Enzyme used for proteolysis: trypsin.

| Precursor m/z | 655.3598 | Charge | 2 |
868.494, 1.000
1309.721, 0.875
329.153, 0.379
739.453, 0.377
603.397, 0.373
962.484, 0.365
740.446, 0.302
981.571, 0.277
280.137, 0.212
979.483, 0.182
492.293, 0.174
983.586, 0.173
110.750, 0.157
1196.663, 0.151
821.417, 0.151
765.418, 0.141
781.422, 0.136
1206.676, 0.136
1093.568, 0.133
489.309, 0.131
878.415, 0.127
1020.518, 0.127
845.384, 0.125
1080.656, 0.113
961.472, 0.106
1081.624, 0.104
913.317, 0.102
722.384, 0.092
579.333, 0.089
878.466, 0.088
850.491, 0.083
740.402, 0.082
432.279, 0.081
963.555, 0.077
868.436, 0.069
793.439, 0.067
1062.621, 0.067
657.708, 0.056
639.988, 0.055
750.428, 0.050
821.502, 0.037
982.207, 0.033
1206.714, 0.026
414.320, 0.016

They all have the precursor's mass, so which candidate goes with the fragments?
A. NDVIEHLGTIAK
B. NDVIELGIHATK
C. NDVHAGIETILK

Candidate A, NDVIEHLGTIAK. b and y ions matched to peaks: 8 for A, 4 for B and 2 for C.

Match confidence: 0.99
Assigned peaks: {"y4+": 432.28, "y5+": 489.31, "y7+": 739.45, "b7+": 821.42, "y8-H2O+": 850.49, "y8+": 868.49, "b9-H2O+": 961.47, "y9-H2O+": 963.56, "b9+": 979.48, "y9+": 981.57, "y10-H2O+": 1062.62, "y10+": 1080.66, "parent+": 1309.72}